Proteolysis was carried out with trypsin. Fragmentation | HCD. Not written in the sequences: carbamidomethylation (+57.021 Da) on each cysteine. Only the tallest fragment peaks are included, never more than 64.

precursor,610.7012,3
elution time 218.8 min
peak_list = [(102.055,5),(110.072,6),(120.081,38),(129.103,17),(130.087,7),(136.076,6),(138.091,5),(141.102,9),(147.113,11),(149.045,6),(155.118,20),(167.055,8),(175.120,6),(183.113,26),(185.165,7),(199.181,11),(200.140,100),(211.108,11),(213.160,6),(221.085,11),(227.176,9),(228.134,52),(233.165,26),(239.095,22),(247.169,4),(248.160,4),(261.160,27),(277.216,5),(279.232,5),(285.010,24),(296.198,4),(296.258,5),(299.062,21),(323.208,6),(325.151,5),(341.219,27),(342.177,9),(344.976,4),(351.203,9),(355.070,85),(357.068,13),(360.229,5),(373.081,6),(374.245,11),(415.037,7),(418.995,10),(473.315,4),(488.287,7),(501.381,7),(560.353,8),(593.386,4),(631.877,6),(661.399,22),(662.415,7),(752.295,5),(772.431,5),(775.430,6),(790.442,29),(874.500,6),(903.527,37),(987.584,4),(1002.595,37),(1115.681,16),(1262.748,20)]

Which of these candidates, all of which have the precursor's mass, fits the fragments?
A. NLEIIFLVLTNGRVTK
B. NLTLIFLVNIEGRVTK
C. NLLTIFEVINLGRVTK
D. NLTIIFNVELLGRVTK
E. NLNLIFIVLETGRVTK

Answer: E, NLNLIFIVLETGRVTK. The matched b and y ions number 6 for A, 4 for B, 5 for C, 4 for D and 12 for E.

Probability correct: 0.99
Peak annotations: 102.055 imm E, 120.081 imm F, 129.103 y1-H2O, 130.087 y1-NH3, 147.113 y1, 185.165 internal-IV-CO, 199.181 internal-LI-CO, 200.140 a2, 211.108 b2-NH3, 213.160 internal-IV, 227.176 internal-LI, 228.134 b2, 233.165 internal-IF-CO, 248.160 y2, 261.160 internal-IF, 325.151 b3-NH3, 341.219 internal-LNL, 342.177 b3, 360.229 internal-FIV, 374.245 internal-LIF, 473.315 internal-IFIV, 488.287 internal-NLIF, 560.353 y5, 631.877 y11^2, 661.399 y6, 772.431 y7-H2O, 790.442 y7, 903.527 y8, 1002.595 y9, 1115.681 y10, 1262.748 y11